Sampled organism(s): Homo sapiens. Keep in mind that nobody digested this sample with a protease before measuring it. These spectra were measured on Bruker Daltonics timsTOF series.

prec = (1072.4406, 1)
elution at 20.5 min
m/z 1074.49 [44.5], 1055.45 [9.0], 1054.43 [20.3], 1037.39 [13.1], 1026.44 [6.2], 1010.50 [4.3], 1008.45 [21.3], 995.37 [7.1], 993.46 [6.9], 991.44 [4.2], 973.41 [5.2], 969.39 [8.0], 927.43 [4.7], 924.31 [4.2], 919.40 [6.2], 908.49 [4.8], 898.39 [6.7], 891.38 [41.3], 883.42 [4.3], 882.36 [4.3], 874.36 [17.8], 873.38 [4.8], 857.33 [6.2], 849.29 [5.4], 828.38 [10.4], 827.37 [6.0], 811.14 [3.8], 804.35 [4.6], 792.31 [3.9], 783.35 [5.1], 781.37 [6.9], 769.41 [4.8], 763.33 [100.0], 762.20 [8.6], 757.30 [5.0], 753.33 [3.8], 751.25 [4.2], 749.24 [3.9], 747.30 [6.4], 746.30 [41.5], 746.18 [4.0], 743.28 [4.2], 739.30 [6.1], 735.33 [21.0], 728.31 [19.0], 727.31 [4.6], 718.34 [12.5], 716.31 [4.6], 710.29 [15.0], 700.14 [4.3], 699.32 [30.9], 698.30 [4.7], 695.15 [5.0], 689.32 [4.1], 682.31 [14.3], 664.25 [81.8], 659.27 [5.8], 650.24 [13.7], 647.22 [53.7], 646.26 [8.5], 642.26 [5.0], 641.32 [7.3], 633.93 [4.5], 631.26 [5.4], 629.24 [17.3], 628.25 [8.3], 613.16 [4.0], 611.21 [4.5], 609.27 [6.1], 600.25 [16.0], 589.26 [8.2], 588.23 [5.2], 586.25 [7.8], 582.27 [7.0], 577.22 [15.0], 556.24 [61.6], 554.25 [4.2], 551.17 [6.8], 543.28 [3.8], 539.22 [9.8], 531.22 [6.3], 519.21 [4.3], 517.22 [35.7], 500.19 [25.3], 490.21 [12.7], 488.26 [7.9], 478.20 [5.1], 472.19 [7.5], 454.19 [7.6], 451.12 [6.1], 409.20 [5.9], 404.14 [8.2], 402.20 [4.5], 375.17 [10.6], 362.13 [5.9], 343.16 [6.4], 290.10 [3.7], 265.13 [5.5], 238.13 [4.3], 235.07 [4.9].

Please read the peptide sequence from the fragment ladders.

The precursor ion at m/z 1072.4406 carries charge 1+, so its neutral mass is 1071.433 Da.

y series | from C-terminus | start H2O + H+ (19.018):
y? 409.20: +390.18 = an open gap
y? 556.24: +147.04 = M(+15.99)
y? 783.35: +227.11 = a gap, perhaps L/I + N, or Q + V
y? 898.39: +115.04 = D
Delta (MH+ - last y): 174.05 = a gap, perhaps A + C, or S + S

b series, read from the N-terminus, starting from a proton (1.007):
b? 290.10: +289.09 = a gap, perhaps C + W
b? 404.14: +114.04 = N
b? 517.22: +113.08 = L/I
b? 664.25: +147.03 = M(+15.99)
b? 763.33: +99.08 = V
b? 891.38: +128.05 = Q
From the last b ion up to MH+ less water: 163.05 = Y

The steps fix <174.05>DNLM(+15.99)VQY, where a mass stands for residues that they leave open. L stands for leucine or isoleucine, which have the same mass.

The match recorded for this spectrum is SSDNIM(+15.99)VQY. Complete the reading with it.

The gap of 174.05 is SS, calculated 174.064.
The peptide's calculated mass is 1071.454 Da.

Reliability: 0.90
Matched peaks: 290.10 b3; 343.16 internal DNI; 375.17 internal NIM(+15.99); 404.14 b4; 409.20 y3; 488.26 internal IM(+15.99)VQ; 500.19 b5-17; 517.22 b5; 539.22 y4-17; 556.24 y4; 600.25 b6-64; 646.26 b6-18; 647.22 b6-17; 664.25 b6; 699.32 b7-64; 735.33 a7; 746.30 b7-17; 747.30 b7-17 13C; 763.33 b7; 783.35 y6; 827.37 b8-64; 873.38 b8-18; 874.36 b8-17; 891.38 b8; 898.39 y7; 1008.45 prec-64; 1054.43 prec-18; 1055.45 prec-17